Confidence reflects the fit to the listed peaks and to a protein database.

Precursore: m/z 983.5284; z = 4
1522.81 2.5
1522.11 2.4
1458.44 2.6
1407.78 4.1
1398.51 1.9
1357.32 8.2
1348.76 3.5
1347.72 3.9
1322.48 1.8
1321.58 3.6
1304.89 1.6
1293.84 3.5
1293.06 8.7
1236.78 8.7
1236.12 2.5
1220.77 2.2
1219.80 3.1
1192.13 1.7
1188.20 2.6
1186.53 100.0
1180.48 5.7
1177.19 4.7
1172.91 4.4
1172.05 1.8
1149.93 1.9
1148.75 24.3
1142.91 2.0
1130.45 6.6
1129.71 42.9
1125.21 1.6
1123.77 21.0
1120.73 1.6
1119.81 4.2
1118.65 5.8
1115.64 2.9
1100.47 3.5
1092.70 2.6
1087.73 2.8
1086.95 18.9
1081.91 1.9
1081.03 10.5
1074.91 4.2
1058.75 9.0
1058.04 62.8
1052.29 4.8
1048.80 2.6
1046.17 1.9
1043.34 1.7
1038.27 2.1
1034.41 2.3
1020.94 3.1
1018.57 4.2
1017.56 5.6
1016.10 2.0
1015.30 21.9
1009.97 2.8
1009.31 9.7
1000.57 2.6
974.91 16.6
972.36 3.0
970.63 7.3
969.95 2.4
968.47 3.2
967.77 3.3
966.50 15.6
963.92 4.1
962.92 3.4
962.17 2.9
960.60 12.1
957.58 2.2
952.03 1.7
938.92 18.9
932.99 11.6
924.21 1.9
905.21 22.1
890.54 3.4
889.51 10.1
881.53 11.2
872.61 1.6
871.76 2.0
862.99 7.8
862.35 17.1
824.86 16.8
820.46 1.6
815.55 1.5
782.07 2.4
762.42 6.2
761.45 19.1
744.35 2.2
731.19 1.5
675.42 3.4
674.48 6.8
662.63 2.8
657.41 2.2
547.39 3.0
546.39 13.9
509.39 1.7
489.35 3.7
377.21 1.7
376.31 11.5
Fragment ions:
m/z 376.31: y(1)
m/z 377.21: y(1) M+1
m/z 489.35: y(2)
m/z 546.39: y(3)
m/z 547.39: y(3) M+1
m/z 657.41: y(4)-NH3
m/z 761.45: y(5)
m/z 762.42: y(5) M+1
m/z 824.86: b(16)^3
m/z 862.35: b(17)^3
m/z 881.53: b(18)^3
m/z 889.51: y(6)
m/z 890.54: y(6) M+1
m/z 905.21: b(11)^2 or b(19)^3
m/z 932.99: y(15)^2
m/z 938.92: b(20)^3
m/z 1000.57: y(7)-NH3
m/z 1015.30: b(22)^3
m/z 1017.56: y(7)
m/z 1018.57: y(7) M+1
m/z 1058.04: b(23)^3
m/z 1086.95: b(24)^3
m/z 1115.64: b(14)^2
m/z 1118.65: y(8)
m/z 1119.81: y(8) M+1
m/z 1129.71: b(25)^3
m/z 1219.80: y(9)
m/z 1220.77: y(9) M+1
m/z 1236.12: b(16)^2
m/z 1293.06: b(17)^2
m/z 1347.72: y(11)
m/z 1348.76: y(11) M+1
First choice: (tmt)-GLPHWPQYDQK(tmt)EEYLQIGATTQQSQGLK(tmt), confident, 99%
Modified residues: a TMT 6/10/11-plex tag on the N-terminus, a TMT 6/10/11-plex tag on K11 and a TMT 6/10/11-plex tag on K28
Formula: C169[13C]12H279N42[15N]3O52
Calculated mass: 3930.0884 Da
Error: -1.0 ppm
Matched intensity: 48%
Neutral mass: 3930.084 Da
Order not fixed by the main ion series: G1-E13, L15-Q16

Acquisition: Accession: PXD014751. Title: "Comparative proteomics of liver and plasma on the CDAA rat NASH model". In terms of species, the sample is from Rattus norvegicus. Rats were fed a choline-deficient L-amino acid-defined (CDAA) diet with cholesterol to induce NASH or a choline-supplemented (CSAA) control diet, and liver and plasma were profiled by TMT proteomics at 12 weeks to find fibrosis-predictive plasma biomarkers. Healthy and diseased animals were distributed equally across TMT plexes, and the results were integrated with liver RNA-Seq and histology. Liver homogenised, or plasma depleted of six abundant proteins; SDS denaturation, TCEP/iodoacetamide, acetone precipitation, trypsin/LysC digest, TMT labelling, high-pH reversed-phase fractionation into 8 fractions; nanoLC C18 75 cm, Orbitrap Fusion Lumos SPS-MS3. The sample: strain: Han Wistar (RjHan:WI); time: 12 weeks on diet; diet: CDAA and CSAA animals mixed in one TMT plex. Enzyme: trypsin. MS instrument: Orbitrap Fusion Lumos | fragmentation: CID. Low-resolution MS/MS; allow 0.5 m/z on fragment masses.